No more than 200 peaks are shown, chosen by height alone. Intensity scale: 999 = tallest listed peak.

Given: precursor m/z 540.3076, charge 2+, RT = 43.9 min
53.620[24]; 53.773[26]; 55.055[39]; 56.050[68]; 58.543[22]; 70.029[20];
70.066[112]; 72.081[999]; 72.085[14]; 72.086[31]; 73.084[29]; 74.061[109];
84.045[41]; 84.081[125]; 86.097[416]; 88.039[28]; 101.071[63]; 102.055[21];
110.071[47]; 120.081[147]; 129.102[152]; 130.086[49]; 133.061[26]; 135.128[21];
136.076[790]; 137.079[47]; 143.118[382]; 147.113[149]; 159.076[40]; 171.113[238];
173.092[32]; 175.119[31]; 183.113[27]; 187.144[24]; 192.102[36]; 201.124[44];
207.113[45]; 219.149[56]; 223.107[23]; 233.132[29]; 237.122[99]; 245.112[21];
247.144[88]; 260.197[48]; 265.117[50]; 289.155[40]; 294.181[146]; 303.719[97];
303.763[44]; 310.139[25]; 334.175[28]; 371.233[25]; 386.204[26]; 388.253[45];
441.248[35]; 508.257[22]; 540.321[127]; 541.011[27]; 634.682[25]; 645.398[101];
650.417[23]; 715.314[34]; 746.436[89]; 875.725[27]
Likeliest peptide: VAYTGTVQLK
Confidence: 99%
Formula: C49H82N12O15; Theoretical neutral mass: 1078.6023 Da; Mass error: -1.5 ppm; Bond coverage: 6 of 9; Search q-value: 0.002; Measured neutral mass: 1078.601 Da; Order taken from the database: V1-A2, G5-V7
Peak annotations:
72.081  imm. V
136.076  imm. Y
86.097  imm. L/I
143.118  a2
171.113  b2
129.102  y1-H2O
147.113  y1
84.081  imm. K-NH3
74.061  imm. T
645.398  y6
237.122  internal YT-CO
746.436  y7
101.071  imm. Q
265.117  internal YT
130.086  y1-NH3
260.197  y2
137.079  imm. Y isotope
388.253  y3
201.124  internal TV
84.045  imm. Q-NH3
159.076  internal TG
73.084  imm. V isotope
334.175  b3
183.113  internal TV-H2O
386.204  internal GTVQ
371.233  y3-NH3

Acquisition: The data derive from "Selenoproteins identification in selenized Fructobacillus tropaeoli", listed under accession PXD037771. organism=Fructobacillus tropaeoli. The study examines how the lactic acid bacterium Fructobacillus tropaeoli CRL 2034 makes selenoproteins. Cells were grown with 0 or 5 ppm selenium, and their cell-free extracts were separated by size-exclusion chromatography with selenium detection by ICP-MS. The main selenium peak was then digested and analysed by shotgun proteomics. Experimental condition: strain: CRL 2034; material: cell-free extract; medium: MRSf; time: 24 h growth; extract: size-exclusion chromatography selenium peak fraction, trypsin digest. The proteins underwent trypsin digestion. The measurements used Q Exactive HF as the mass spectrometer and HCD for fragmentation.